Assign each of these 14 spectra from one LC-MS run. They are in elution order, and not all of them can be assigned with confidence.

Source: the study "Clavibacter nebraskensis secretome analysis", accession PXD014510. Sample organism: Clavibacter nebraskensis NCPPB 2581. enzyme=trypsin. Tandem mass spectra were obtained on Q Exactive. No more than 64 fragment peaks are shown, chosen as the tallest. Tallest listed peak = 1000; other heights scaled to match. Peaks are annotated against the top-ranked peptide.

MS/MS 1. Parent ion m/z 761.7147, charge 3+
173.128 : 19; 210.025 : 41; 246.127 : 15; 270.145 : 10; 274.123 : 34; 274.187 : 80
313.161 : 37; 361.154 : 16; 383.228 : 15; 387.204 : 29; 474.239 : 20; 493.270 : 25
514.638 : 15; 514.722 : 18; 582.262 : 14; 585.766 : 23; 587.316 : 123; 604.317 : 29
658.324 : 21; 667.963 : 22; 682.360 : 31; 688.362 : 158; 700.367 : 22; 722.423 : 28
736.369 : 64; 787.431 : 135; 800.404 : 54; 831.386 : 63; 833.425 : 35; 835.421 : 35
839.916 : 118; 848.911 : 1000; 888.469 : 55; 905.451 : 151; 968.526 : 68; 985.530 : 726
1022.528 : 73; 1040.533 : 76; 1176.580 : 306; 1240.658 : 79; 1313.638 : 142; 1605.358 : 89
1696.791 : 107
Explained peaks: 173.128 -> a_2 | 246.127 -> C(cam)L-CO internal | 274.123 -> C(cam)L internal | 361.154 -> b_3 | 387.204 -> C(cam)LI internal | 474.239 -> b_4 | 587.316 -> b_5 | 604.317 -> y_6 | 658.324 -> y_7-NH3 | 736.369 -> y_16++ | 833.425 -> y_9 | 839.916 -> y_18-H2O++ | 848.911 -> y_18++ | 905.451 -> y_19++ | 1176.580 -> y_13 | 1313.638 -> y_14 | 1696.791 -> y_18
Candidates, best first:
#1 TVC(cam)LIPQSAHGTNAASAGLAGMR (0.90)
Molecular formula: C94H159N31O31S2; Calculated monoisotopic mass: 2282.1260 Da; Protein match: Glycine dehydrogenase (decarboxylating) (gcvP, A0AAI9EL29)

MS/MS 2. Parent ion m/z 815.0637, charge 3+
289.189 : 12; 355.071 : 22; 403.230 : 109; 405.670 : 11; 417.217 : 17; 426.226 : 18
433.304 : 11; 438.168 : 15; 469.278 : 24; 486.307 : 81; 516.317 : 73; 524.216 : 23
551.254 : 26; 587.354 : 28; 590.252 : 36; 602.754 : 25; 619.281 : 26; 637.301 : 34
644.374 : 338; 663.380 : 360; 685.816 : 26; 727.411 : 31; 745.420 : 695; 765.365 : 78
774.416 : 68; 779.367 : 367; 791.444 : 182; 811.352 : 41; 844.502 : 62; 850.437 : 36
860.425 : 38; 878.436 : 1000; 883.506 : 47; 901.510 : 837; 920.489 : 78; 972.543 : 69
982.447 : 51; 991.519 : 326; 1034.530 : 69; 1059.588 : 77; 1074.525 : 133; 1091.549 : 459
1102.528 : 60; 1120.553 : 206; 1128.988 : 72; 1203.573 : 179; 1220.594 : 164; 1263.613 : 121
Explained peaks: 469.278 -> y_4-NH3 | 486.307 -> y_4 | 524.216 -> b_4 | 587.354 -> y_5 | 619.281 -> b_5-H2O | 637.301 -> b_5 | 644.374 -> y_6 | 727.411 -> y_7-H2O | 745.420 -> y_7 | 844.502 -> y_8 | 883.506 -> y_9-H2O | 901.510 -> y_9 | 972.543 -> y_10 | 1059.588 -> y_11
Candidates, best first:
#1 YSSWITGNTSDATSAGVTGTPTLR (0.90)
Molecular formula: C104H163N29O39; Calculated monoisotopic mass: 2442.1663 Da; Protein match: Thioredoxin-like fold domain-containing protein (CMN_00570, A0AAI8ZGI9)

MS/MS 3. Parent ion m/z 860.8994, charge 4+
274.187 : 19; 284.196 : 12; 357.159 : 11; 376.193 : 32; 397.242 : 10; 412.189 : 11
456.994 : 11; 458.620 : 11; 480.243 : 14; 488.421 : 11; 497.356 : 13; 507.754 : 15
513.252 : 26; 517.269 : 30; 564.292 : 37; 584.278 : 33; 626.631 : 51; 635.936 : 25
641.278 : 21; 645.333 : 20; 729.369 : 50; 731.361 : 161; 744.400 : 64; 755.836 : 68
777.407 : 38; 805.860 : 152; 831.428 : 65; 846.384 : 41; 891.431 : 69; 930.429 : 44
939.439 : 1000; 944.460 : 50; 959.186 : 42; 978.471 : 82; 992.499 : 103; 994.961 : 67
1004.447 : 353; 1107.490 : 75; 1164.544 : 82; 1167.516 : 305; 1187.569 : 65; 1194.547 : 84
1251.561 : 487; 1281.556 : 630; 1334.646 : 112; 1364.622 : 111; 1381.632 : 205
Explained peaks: 284.196 -> b_3 | 376.193 -> y_4 | 513.252 -> y_5 | 626.631 -> y_18+++ | 641.278 -> y_12++ | 731.361 -> y_7 | 805.860 -> y_15++ | 846.384 -> y_8 | 930.429 -> y_18-H2O++ | 939.439 -> y_18++ | 944.460 -> b_9 | 994.961 -> y_19-NH3++ | 1004.447 -> y_10 | 1164.544 -> b_11 | 1167.516 -> y_11 | 1281.556 -> y_12
Candidates, best first:
#1 VIAMAQNTDYGVGDQPGITEVNYSADFAHGGSR (0.90)
Molecular formula: C147H222N42O52S; Calculated monoisotopic mass: 3439.5739 Da; Protein match: Penicillin-binding protein (pbpC, A0AAI8ZH46)

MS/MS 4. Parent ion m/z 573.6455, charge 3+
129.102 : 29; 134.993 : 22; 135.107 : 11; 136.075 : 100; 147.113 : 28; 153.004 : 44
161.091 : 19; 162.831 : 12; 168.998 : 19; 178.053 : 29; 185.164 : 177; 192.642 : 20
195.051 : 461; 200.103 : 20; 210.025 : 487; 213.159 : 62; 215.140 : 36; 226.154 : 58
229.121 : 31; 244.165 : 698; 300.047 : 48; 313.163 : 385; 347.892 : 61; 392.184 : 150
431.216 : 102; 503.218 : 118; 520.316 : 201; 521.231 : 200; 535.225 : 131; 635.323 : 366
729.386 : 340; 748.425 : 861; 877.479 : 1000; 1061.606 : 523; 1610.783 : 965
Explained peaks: 129.102 -> y_1-H2O | 136.075 -> Imm-Y | 147.113 -> y_1 | 185.164 -> a_2 | 200.103 -> QA internal | 213.159 -> b_2 | 215.140 -> IT internal | 226.154 -> y_2-H2O | 229.121 -> LD internal | 244.165 -> y_2 | 392.184 -> LDY internal | 431.216 -> ITSE internal | 520.316 -> y_4 | 729.386 -> b_7 | 748.425 -> y_6 | 877.479 -> y_7 | 1061.606 -> y_9
Candidates, best first:
#1 VITSEQALELDYIPK (0.99)
Molecular formula: C78H127N17O26; Calculated monoisotopic mass: 1717.9138 Da; Protein match: Dihydrolipoyl dehydrogenase (lpdB, A0AAI8ZII5)

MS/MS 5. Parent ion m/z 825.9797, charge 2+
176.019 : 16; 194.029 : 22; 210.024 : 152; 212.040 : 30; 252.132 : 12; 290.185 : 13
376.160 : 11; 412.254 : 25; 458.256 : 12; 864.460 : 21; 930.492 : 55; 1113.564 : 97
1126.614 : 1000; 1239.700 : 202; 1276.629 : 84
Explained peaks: 412.254 -> b_5 | 930.492 -> y_10 | 1126.614 -> y_12 | 1239.700 -> y_13
Candidates, best first:
#1 AAVGLLPVAGGELTVAGR (0.60)

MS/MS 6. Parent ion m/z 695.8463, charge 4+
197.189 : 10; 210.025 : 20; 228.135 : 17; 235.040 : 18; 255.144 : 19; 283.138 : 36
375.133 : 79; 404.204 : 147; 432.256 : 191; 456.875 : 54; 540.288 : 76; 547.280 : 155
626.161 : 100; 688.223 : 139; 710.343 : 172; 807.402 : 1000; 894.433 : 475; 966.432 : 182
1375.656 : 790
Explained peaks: 228.135 -> NL internal | 283.138 -> PGGA internal | 375.133 -> b_3 | 404.204 -> y_7++ | 432.256 -> y_4 | 547.280 -> y_5 | 710.343 -> y_6 | 807.402 -> y_7 | 894.433 -> y_8
Candidates, best first:
#1 MENLLSGSYPGGAKPDGVLSPYDGLSR (0.60)

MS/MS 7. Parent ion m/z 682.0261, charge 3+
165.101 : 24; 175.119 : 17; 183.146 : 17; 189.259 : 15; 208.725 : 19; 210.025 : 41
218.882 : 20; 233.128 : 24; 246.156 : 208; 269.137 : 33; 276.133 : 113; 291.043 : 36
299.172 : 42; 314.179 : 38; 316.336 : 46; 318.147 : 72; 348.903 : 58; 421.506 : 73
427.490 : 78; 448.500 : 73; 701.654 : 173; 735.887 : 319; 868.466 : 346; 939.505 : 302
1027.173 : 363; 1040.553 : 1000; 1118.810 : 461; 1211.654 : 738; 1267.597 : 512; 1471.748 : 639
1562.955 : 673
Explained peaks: 175.119 -> y_1 | 246.156 -> y_2 | 276.133 -> b_2 | 299.172 -> NAI internal | 318.147 -> PYG internal | 735.887 -> y_14++ | 868.466 -> y_8 | 939.505 -> y_9 | 1040.553 -> y_10
Candidates, best first:
#1 FQNAIPYGLTAGLHSLDAR (0.90)
Molecular formula: C92H142N26O27; Calculated monoisotopic mass: 2043.0538 Da; Protein match: L-glutamate gamma-semialdehyde dehydrogenase (putA, A0AAI8ZGG0)

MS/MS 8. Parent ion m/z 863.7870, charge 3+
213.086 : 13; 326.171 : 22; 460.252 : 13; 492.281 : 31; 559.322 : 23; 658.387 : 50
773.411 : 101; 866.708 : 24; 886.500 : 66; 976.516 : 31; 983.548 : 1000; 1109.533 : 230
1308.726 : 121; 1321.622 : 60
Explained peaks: 213.086 -> DP internal | 326.171 -> PDI internal | 460.252 -> y_4 | 492.281 -> y_9++ | 559.322 -> y_5 | 658.387 -> y_6 | 773.411 -> y_7 | 886.500 -> y_8 | 983.548 -> y_9 | 1308.726 -> y_12
Candidates, best first:
#1 TAPPTINLTEQDPDIPLDVVTSPR (0.90)
Molecular formula: C113H185N29O40; Calculated monoisotopic mass: 2588.3334 Da; Protein match: 3-oxoacyl-[acyl-carrier-protein] synthase 2 (fabF, A0AAI8ZIH0)

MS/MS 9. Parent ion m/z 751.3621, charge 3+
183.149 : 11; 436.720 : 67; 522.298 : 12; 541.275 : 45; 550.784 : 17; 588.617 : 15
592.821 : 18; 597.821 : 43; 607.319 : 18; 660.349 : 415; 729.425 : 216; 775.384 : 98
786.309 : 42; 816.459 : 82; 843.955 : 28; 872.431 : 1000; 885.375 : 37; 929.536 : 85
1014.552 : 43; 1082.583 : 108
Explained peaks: 436.720 -> y_8++ | 660.349 -> y_6 | 775.384 -> y_7 | 786.309 -> b_6 | 872.431 -> y_8 | 885.375 -> b_7 | 1082.583 -> y_10
Candidates, best first:
#1 TDYGYWVTPSPIPDGPMTVR (0.90)
Molecular formula: C103H150N24O31S; Calculated monoisotopic mass: 2251.0620 Da; Protein match: Secreted protein containg a cellulose-binding domain and an expansin domain (CMN_00144, A0AAI8ZFS2)

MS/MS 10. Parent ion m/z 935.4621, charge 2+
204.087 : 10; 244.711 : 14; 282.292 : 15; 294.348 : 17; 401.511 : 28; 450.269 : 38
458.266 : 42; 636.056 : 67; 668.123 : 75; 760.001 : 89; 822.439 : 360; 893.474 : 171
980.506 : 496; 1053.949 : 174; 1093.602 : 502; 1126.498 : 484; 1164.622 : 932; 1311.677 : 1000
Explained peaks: 450.269 -> y_4 | 822.439 -> y_8 | 893.474 -> y_9 | 980.506 -> y_10 | 1093.602 -> y_11 | 1164.622 -> y_12 | 1311.677 -> y_13
Candidates, best first:
#1 GGDDTLFALSAGSVEFGVK (0.90)
Molecular formula: C83H128N20O29; Calculated monoisotopic mass: 1868.9156 Da; Protein match: Large ribosomal subunit protein bL27 (rpmA, A0AAI8ZI78)

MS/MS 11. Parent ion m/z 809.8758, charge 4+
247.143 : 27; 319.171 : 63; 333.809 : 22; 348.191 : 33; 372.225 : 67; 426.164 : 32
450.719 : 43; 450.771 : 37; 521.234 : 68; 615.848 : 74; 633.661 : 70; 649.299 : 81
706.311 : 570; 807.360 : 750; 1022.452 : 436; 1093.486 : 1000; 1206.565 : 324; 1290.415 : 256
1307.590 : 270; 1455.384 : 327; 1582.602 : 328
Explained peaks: 247.143 -> b_2 | 319.171 -> y_3 | 348.191 -> b_3 | 521.234 -> y_5 | 649.299 -> y_6 | 706.311 -> y_7 | 807.360 -> y_8 | 1022.452 -> y_10 | 1093.486 -> y_11 | 1206.565 -> y_12
Candidates, best first:
#1 VFTMVANSFLAEGGDNFTELANTTGQSDSGR (0.90)
Molecular formula: C137H210N38O51S; Calculated monoisotopic mass: 3235.4728 Da; Protein match: Secreted 5'-nucleotidase (CMN_01095, A0AAI8ZHI1)

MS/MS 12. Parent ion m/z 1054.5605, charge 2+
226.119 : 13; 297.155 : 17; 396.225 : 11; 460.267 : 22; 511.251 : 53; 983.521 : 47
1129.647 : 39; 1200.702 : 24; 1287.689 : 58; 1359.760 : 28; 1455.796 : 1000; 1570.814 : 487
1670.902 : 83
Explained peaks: 226.119 -> PQ internal | 297.155 -> APQ internal | 396.225 -> PQAV internal | 460.267 -> y_3 | 511.251 -> PQAVD internal | 983.521 -> y_18++ | 1129.647 -> y_9 | 1287.689 -> y_11 | 1455.796 -> y_13 | 1570.814 -> y_14
Candidates, best first:
#1 AAPQAVDPASAEQSLLVWVR (0.90)
Molecular formula: C94H150N26O29; Calculated monoisotopic mass: 2107.1062 Da; Protein match: Branched-chain amino acid ABC transporter,permease component (livH, A0AAI9ELF1)

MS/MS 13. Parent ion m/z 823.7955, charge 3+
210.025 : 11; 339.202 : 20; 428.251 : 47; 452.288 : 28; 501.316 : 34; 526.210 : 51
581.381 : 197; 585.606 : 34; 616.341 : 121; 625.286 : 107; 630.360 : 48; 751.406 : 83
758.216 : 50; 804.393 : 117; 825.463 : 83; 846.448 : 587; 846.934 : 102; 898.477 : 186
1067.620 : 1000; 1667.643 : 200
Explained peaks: 339.202 -> PQL internal | 452.288 -> PVAAL internal | 625.286 -> PPSDEV internal | 630.360 -> y_5 | 846.448 -> y_15++ | 1067.620 -> y_9
Candidates, best first:
#1 GAVPVAALVPPSDEVPQLVVELNR (0.60)

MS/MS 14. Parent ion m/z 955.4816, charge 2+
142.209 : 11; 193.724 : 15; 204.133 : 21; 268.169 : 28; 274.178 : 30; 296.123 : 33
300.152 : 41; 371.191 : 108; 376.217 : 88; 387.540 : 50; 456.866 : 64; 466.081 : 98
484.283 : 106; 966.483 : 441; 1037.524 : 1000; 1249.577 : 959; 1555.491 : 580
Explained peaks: 204.133 -> y_2 | 300.152 -> ALD internal | 371.191 -> b_4 | 376.217 -> y_4 | 966.483 -> y_10 | 1037.524 -> y_11
Candidates, best first:
#1 AALDLLM(ox)EAIDSAGFTAGK (0.90)
Molecular formula: C83H136N20O29S; Calculated monoisotopic mass: 1908.9503 Da; Protein match: Enolase (eno, A0AAI8ZJK3)